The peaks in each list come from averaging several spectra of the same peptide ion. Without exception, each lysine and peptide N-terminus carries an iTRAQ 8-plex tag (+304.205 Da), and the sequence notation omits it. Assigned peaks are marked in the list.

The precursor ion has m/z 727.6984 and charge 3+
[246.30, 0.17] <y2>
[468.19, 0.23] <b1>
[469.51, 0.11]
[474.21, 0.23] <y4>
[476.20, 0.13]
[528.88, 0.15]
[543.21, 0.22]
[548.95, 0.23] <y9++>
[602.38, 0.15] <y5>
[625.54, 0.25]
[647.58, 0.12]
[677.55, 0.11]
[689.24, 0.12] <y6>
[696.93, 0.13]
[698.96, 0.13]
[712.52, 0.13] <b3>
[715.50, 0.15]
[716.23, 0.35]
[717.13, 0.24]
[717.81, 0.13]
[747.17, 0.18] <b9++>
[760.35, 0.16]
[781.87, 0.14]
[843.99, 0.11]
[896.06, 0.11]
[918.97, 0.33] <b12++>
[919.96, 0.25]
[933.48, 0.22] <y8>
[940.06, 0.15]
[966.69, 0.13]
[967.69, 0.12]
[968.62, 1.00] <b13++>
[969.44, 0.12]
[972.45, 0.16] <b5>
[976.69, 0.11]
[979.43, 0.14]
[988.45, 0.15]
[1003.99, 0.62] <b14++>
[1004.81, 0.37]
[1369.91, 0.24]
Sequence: YPFPYLYDESQEVAR
Chance of being right: 99%
Alternative assignments: none in contention
Modifications: only the fixed ones; Molecular formula: C95[13C]7H145N22[15N]O30; Bonds covered: 11 of 14; Residues whose order the peaks leave open: P2-F3, P4-Y5, D8-E9

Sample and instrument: The sample originates from Arabidopsis thaliana. Fragmentation mode: CID. Fragment tolerance: 0.5 m/z.